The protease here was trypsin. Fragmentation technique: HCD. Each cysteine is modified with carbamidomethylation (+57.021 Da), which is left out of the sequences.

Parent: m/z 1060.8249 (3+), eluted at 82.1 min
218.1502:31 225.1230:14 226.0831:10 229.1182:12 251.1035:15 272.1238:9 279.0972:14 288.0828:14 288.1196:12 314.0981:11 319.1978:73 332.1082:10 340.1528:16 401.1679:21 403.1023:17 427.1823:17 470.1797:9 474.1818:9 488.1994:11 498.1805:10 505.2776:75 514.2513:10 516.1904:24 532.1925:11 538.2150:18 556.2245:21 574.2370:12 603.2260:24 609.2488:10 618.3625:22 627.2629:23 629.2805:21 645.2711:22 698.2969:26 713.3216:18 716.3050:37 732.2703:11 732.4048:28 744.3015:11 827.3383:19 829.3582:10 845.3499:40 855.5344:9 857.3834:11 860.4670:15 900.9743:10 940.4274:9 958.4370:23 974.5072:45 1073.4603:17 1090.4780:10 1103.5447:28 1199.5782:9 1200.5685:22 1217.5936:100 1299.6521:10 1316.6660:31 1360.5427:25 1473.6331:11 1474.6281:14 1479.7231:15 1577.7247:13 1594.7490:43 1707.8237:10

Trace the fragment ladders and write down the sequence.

For the precursor at m/z 1060.8249 in charge state 3+, the neutral mass is 3179.453 Da.

y fragments, read from the C-terminus, starting with one water and one proton (19.018):
y2 218.1502: +199.1324 = possibly A + K
y3 319.1978: +101.0476 = T
y4 505.2776: +186.0798 = W
y5 618.3625: +113.0849 = L/I
y6 732.4048: +114.0423 = N
y7 860.4670: +128.0622 = Q
y8 974.5072: +114.0402 = N
y9 1103.5447: +129.0375 = E
y10 1217.5936: +114.0489 = N
y11 1316.6660: +99.0724 = V
y12 1479.7231: +163.0571 = Y
y13 1594.7490: +115.0259 = D
y14 1707.8237: +113.0747 = L/I
Gap between the last y ion and the whole peptide (MH+): 1472.64 = an unresolved gap

Reading from the N-terminal end, the b series starts at a proton (1.007):
b ion 574.2370: +573.2297 = an unresolved gap
b ion 645.2711: +71.0341 = A
b ion 716.3050: +71.0339 = A
b ion 845.3499: +129.0449 = E
b ion 958.4370: +113.0871 = L/I
b ion 1073.4603: +115.0233 = D
b ion 1360.5427: +287.0824 = an unresolved gap
b ion 1473.6331: +113.0904 = L/I

The steps fix (573.2297 Da)AAELD(287.0824 Da)LLDYVNENQNLWT(199.1324 Da), where a mass stands for residues that they leave open. L stands for leucine or isoleucine, which have the same mass.

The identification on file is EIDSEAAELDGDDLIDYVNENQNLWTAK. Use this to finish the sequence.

Gap 573.2297 -> EIDSE (573.228)
Gap 287.0824 -> GDD (287.075)
Gap 199.1324 -> AK (199.132)
The whole peptide comes to 3179.442 Da, against 3179.453 measured.

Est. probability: 99%
Marked peaks:
y10 1217.5936
y4 505.2776
y3 319.1978
y8 974.5072
y13 1594.7490
b8 845.3499
b7 716.3050
y11 1316.6660
y2 218.1502
y6 732.4048
y9 1103.5447
b7-H2O 698.2969
b13 1360.5427
b6-H2O 627.2629
b9 958.4370
b6 645.2711
y10-NH3 1200.5685
y5 618.3625
internal-EAAE 401.1679
b5-H2O 556.2245
b8-H2O 827.3383
b4-H2O 427.1823
b10 1073.4603
b3-H2O 340.1528
internal-DY-CO 251.1035
y7 860.4670
y12 1479.7231
internal-DY 279.0972
internal-DGD 288.0828
b2-H2O 225.1230
b14 iso1 1474.6281
y13-NH3 1577.7247
internal-ID 229.1182
b5 574.2370
internal-SEA 288.1196
internal-DSE-H2O 314.0981
b14 1473.6331
y14 1707.8237
internal-DSE 332.1082
y10-H2O 1199.5782
internal-EAA 272.1238
b9-H2O 940.4274